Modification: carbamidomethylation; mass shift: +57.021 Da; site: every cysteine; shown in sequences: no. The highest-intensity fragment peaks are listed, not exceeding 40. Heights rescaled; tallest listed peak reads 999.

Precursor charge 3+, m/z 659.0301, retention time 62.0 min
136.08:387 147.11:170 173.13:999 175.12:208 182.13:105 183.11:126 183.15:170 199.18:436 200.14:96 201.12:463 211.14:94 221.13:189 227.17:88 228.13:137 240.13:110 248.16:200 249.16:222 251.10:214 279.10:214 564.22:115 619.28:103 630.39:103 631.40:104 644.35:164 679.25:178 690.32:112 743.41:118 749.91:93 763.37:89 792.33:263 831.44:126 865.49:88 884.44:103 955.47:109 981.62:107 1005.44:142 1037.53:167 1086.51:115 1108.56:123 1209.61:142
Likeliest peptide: SILYDDSSIHKIELITK
Probability correct: 90%
Other possibilities: -
Mods: none
Mass error: +0.6 ppm
Intensity explained: 35%
Backbone bonds with an ion: 5 of 16
Source protein: Proteasome subunit alpha type (DPMN_075789, A0A9D3YL62)
Fragment matches: y1+ +K 147.11, y2+ +T 248.16, y13++ 749.91, y14++ +Y 831.44, b2+ +SI 201.12, b2-H2O+ 183.11, a2+ 173.13, Imm-Y 136.08

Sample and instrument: Taxon: Dreissena polymorpha. Digestion of the proteins employed trypsin. The spectra were recorded on Q Exactive.